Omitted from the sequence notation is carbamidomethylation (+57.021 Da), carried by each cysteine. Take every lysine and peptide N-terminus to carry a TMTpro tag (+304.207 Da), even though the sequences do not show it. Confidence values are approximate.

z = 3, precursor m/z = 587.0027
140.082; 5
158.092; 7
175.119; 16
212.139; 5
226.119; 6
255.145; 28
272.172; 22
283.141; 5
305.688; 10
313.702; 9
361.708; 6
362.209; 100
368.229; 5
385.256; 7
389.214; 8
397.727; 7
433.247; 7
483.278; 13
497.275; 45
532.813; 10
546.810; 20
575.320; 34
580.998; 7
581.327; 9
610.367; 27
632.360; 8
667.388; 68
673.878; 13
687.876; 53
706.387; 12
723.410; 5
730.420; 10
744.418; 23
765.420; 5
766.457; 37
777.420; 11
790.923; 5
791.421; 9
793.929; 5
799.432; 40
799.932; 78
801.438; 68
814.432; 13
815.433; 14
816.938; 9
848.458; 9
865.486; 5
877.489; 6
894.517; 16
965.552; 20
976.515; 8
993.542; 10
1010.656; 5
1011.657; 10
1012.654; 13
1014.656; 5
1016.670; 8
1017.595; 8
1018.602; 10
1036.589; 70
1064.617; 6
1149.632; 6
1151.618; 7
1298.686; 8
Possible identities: {"RFDAAQVGPQIPR": "99%"}
Modifications: only the fixed ones | Molecular formula: C72[13C]7H128N22[15N]2O21 | Calculated monoisotopic mass: 1757.9861 Da | Precursor error: +0.1 ppm | Explained intensity: 67% | Backbone bonds with an ion: 11 of 12 | Protein match: F-box/LRR-repeat protein 15 (Fbxl15, Q91W61) | Position in protein: 64-76 | Precursor neutral mass: 1757.986 Da
Identified fragments: 158.092 y1-NH3+, 175.119 y1+, 226.119 PQ internal, 255.145 y2-NH3+, 272.172 y2+, 283.141 GPQ internal, 305.688 y5++, 362.209 b3++, 368.229 y3-NH3+, 385.256 y3+, 389.214 b4-NH3++, 397.727 b4++, 433.247 b5++, 483.278 y9++, 497.275 b6++, 546.810 b7++, 575.320 b8++, 580.998 prec-H2O+++, 581.327 prec-NH3+++, 610.367 y5+, 667.388 y6+, 687.876 b10++, 706.387 b3-NH3+, 723.410 b3+, 744.418 b11++, 766.457 y7+, 777.420 b4-NH3+, 848.458 b5-NH3+, 865.486 b5+, 877.489 y8-NH3+, 894.517 y8+, 965.552 y9+, 976.515 b6-NH3+, 993.542 b6+, 1036.589 y10+, 1149.632 b8+, 1151.618 y11+, 1298.686 y12+

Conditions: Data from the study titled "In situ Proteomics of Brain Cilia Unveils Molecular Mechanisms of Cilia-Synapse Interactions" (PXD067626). The biological source of the sample is Mus musculus. Sample conditions: extract: streptavidin-enriched biotinylated proteins; fraction: fraction 9. The digesting enzyme was trypsin. Fragmentation type: HCD.